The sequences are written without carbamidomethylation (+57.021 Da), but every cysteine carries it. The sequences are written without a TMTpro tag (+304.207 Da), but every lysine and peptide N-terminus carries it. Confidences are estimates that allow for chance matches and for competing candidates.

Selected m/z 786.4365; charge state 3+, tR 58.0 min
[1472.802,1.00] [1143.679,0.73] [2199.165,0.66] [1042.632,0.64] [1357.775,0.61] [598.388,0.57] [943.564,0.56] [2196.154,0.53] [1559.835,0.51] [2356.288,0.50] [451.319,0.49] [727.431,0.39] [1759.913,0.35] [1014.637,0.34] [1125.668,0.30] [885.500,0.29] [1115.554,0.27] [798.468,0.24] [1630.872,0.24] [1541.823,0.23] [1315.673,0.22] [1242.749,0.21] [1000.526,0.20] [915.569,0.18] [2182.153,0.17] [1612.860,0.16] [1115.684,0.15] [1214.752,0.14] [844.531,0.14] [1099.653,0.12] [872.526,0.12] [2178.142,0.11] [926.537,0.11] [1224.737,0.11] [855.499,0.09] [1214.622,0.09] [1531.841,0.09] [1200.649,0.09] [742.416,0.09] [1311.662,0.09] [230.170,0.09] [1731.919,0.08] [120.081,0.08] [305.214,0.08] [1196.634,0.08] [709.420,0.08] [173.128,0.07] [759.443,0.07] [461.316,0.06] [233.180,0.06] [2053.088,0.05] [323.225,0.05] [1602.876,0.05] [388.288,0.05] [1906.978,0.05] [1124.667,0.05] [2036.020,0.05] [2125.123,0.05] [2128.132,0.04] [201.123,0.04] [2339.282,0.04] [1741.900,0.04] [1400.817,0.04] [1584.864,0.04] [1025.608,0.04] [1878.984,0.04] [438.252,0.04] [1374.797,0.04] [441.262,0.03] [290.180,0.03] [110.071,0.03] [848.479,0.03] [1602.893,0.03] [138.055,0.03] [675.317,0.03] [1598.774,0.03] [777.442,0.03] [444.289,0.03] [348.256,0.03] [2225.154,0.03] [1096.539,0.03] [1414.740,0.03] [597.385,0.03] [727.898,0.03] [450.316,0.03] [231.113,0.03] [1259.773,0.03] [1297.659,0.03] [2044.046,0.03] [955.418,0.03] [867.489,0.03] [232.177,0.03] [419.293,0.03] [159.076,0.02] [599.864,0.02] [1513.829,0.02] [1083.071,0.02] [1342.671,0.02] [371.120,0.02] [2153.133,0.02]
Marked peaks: {"451.32": "y1+", "598.39": "y2+", "727.43": "y3+", "798.47": "y4+", "885.50": "y5+", "1000.53": "y6+", "1115.55": "y7+", "1214.62": "y8+", "1315.67": "y9+", "1414.74": "y10+", "461.32": "b1+", "759.44": "b4+", "872.53": "b5+", "943.56": "b6+", "1042.63": "b7+", "1143.68": "b8+", "1242.75": "b9+", "1357.78": "b10+", "1472.80": "b11+", "1559.84": "b12+", "1630.87": "b13+", "1759.91": "b14+", "1906.98": "b15+", "709.42": "y3-H2O+", "867.49": "y5-H2O+", "1297.66": "y9-H2O+", "1878.98": "y15-H2O+", "742.42": "b4-NH3+", "855.50": "b5-NH3+", "926.54": "b6-NH3+", "1025.61": "b7-NH3+", "1125.67": "b8-H2O+", "1224.74": "b9-H2O+", "727.90": "b11-H2O++", "1541.82": "b12-H2O+", "1612.86": "b13-H2O+", "1741.90": "b14-H2O+", "844.53": "a5+", "915.57": "a6+", "1014.64": "a7+", "1115.68": "a8+", "1214.75": "a9+", "1531.84": "a12+", "1602.88": "a13+", "1731.92": "a14+", "159.08": "SA internal", "173.13": "VT-CO internal", "201.12": "VT internal", "120.08": "imm(F)", "305.21": "intact tag"}
Sequences that fit:
1. RPSNLAVTVDDSAEFK | 99%
PTMs: only the fixed ones | Chemical formula: C91[13C]14H171N23[15N]4O33 | Theoretical neutral mass: 2356.2884 Da | Precursor mass error: -0.3 ppm | Bond coverage: 13 of 15 | Neutral mass: 2356.288 Da | Residues whose order the peaks leave open: P2-N4

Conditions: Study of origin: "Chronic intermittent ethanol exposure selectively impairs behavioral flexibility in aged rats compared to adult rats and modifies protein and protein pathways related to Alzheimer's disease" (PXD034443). The sample was prepared from Rattus norvegicus. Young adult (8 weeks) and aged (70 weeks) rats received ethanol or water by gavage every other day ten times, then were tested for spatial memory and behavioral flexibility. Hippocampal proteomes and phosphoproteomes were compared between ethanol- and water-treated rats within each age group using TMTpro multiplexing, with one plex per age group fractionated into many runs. Experimental condition: material: hippocampus; time: aged (70 weeks old at start); tmt mix: ethanol gavage and water gavage rats; fraction: 23. The protease used was trypsin. Source instrument: Q Exactive HF.